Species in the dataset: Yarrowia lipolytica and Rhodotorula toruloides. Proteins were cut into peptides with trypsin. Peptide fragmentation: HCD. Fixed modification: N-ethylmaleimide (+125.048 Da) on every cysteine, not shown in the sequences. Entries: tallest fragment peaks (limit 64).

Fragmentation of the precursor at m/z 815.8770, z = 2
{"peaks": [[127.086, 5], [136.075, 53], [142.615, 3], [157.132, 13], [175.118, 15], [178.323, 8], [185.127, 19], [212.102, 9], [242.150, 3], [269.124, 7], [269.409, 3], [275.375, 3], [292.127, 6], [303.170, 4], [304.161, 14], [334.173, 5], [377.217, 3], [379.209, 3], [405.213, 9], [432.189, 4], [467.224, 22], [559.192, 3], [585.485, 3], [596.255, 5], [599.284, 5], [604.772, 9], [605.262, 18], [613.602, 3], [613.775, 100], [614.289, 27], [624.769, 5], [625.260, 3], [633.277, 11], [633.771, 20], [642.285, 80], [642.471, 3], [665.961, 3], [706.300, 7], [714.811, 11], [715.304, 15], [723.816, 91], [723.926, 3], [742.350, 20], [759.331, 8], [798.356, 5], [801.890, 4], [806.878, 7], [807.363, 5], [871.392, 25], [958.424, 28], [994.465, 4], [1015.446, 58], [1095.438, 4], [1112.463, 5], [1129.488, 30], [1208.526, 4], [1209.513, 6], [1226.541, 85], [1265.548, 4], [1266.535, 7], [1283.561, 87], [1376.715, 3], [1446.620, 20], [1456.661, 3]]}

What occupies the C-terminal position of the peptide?
The residue is arginine (R).

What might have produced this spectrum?
LAYGPNGSEQFYER (99%)

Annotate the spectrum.
175.118 -> y1, 304.161 -> y2, 467.224 -> y3, 614.289 -> y4, 742.350 -> y5, 871.392 -> y6, 958.424 -> y7, 1015.446 -> y8, 1129.488 -> y9, 1226.541 -> y10, 613.775 -> y10++, 1283.561 -> y11, 642.285 -> y11++, 1446.620 -> y12, 723.816 -> y12++, 759.331 -> y13++, 185.127 -> b2, 405.213 -> b4, 1112.463 -> y9-NH3, 1208.526 -> y10-H2O, 1209.513 -> y10-NH3, 604.772 -> y10-H2O++, 605.262 -> y10-NH3++, 1265.548 -> y11-H2O, 1266.535 -> y11-NH3, 633.277 -> y11-H2O++, 633.771 -> y11-NH3++, 714.811 -> y12-H2O++, 715.304 -> y12-NH3++, 599.284 -> b6-NH3, 157.132 -> a2, 377.217 -> a4, 806.878 -> p-H2O++, 807.363 -> p-NH3++, 212.102 -> int PN, 269.124 -> int GPN, 292.127 -> int AYG, 432.189 -> int YGPN, 136.075 -> imm Y

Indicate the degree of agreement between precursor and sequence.
Using the theoretical m/z of 815.8784, one obtains an error of -1.8 ppm.

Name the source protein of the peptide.
BY PROTMAP: gi|342319129|gb|EGU11080.1| Aldo-keto reductase [Rhodotorula glutinis ATCC 204091] (FGENESH: predicted gene_3.47, A0A0K3CB18, Rhodotorula toruloides), residues 1661 to 1674 (not unique: other genes encoding it, 1).